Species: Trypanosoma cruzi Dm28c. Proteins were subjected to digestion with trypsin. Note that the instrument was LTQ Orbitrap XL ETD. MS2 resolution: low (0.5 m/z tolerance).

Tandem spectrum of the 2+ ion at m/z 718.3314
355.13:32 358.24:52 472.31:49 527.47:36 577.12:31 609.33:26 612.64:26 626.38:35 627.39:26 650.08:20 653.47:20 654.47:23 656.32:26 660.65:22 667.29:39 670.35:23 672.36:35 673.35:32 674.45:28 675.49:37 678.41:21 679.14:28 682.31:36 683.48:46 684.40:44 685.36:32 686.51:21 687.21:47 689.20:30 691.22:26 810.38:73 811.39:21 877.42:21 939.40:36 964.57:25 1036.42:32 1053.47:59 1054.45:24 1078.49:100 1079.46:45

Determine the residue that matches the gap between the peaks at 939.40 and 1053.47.
Spacing 114.07 -> asparagine (N), residue mass 114.04.

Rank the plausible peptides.
(-17.03)-QTAVNENSHNPNK
Chance of being right: 0.99

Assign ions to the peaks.
358.24 (y3); 472.31 (y4); 527.47 (y9²⁺); 577.12 (y10²⁺); 609.33 (y5); 612.64 (y11²⁺); 626.38 (b6); 678.41 (y6-H2O); 810.38 (y7); 811.39 (y7 iso1); 939.40 (y8); 964.57 (b9); 1053.47 (y9); 1054.45 (y9 iso1); 1078.49 (b10); 1079.46 (b10 iso1)

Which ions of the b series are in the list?
b6, b9 and b10.

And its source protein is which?
40S ribosomal protein S11 (TCDM_13980, V5BHG4), residues 26 to 38.